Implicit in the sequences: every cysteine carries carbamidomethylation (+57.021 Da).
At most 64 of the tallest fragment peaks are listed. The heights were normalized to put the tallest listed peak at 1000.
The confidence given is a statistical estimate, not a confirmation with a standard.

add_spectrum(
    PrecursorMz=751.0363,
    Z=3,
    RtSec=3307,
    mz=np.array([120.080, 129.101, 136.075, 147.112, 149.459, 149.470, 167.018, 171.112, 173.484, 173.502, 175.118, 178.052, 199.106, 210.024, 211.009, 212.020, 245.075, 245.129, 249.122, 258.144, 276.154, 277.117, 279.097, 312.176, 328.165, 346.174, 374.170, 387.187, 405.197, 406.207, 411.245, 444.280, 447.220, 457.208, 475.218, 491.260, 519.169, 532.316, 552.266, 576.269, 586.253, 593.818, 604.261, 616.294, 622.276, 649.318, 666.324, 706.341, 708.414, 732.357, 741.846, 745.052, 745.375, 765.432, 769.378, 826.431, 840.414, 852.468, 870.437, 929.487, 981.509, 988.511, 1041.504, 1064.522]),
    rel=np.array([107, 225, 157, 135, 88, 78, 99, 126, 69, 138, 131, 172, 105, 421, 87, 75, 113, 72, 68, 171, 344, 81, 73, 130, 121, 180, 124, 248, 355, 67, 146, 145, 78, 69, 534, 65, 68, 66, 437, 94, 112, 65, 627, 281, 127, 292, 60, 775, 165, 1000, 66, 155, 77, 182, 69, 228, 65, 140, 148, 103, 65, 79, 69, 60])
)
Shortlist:
- GREPLSEASNQQQPLPGGEEK, 0.90
Modifications: none
Molecular formula: C93H151N29O36
Monoisotopic mass: 2250.0877 Da
Precursor error: -0.3 ppm
Intensity explained: 31%
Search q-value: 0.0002
Source protein: Anillin (Anln, Q8K298)
Location: 40-60
Residues the ladder does not order: G1-E7, S9-N10, P14-L15, P16-G18
Identified fragments: y13²⁺ (706.341); y3 (405.197); y2 (276.154); b12²⁺ (649.318); y6 (616.294); y3-H2O (387.187); y8 (826.431); y1-H2O (129.101); y2-H2O (258.144); y1 (147.112); b11-H2O²⁺ (576.269); precursor-NH3³⁺ (745.375); b7 (769.378); b10 (1041.504); b8 (840.414); y10-H2O (1064.522)

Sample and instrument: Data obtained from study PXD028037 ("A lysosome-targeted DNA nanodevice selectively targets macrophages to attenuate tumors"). The sample was sourced from Mus musculus. Peptides were generated by digestion with trypsin. The instrument in this experiment was Orbitrap Fusion Lumos; ions were fragmented by HCD.